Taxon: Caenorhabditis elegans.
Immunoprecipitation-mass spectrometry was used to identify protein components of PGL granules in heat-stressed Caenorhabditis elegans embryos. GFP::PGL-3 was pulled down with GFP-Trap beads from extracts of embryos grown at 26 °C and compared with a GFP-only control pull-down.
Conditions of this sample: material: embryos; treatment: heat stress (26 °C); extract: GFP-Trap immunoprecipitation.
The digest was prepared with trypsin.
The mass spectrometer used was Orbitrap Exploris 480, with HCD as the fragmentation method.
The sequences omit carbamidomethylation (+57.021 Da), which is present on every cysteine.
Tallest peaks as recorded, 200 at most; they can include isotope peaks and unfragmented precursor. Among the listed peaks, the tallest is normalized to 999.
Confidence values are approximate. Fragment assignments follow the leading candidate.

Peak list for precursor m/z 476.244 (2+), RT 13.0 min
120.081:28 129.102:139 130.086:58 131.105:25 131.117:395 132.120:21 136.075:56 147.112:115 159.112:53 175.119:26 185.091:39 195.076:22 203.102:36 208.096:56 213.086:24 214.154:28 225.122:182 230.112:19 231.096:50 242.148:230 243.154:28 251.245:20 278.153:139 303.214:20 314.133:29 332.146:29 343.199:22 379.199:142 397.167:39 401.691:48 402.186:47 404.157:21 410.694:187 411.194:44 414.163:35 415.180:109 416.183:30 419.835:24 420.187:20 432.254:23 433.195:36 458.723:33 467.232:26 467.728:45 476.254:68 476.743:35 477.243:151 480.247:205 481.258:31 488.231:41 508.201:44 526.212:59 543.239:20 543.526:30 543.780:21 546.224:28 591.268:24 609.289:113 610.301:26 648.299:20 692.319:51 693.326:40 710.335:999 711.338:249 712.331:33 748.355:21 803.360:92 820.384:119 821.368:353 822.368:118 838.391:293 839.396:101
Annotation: 129.10 [y(1)-18]; 130.09 [y(1)-17]; 147.11 [y(1)]; 185.09 [int. TT-18]; 203.10 [int. TT]; 213.09 [int. TE-18]; 214.15 [a(2)]; 225.12 [b(2)-17]; 230.11 [int. QT]; 231.10 [int. TE]; 242.15 [b(2)]; 243.15 [b(2) 13C]; 278.15 [y(2)]; 314.13 [int. TET-18]; 332.15 [int. TET]; 343.20 [b(3)]; 379.20 [y(3)]; 410.69 [y(7)-18^2]; 411.19 [y(7)-18^2 13C]; 467.23 [prec-18^2]; 467.73 [prec-17^2]; 480.25 [y(4)]; 609.29 [y(5)]; 692.32 [y(6)-18]; 693.33 [y(6)-18 13C]; 710.34 [y(6)]; 711.34 [y(6) 13C]; 820.38 [y(7)-18]; 821.37 [y(7)-17]; 822.37 [y(7)-17 13C]; 838.39 [y(7)]; 839.40 [y(7) 13C]
Peptide call: IQTETTMK
Probability: 99%
Modified residues: none; Formula: C39H70N10O15S; Calculated mass: 950.4743 Da; Explained intensity: 69%; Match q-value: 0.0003; From protein: Ubiquitin carboxyl-terminal hydrolase 14 (usp-14, Q17361); Residues: 220-227; Neutral mass: 950.473 Da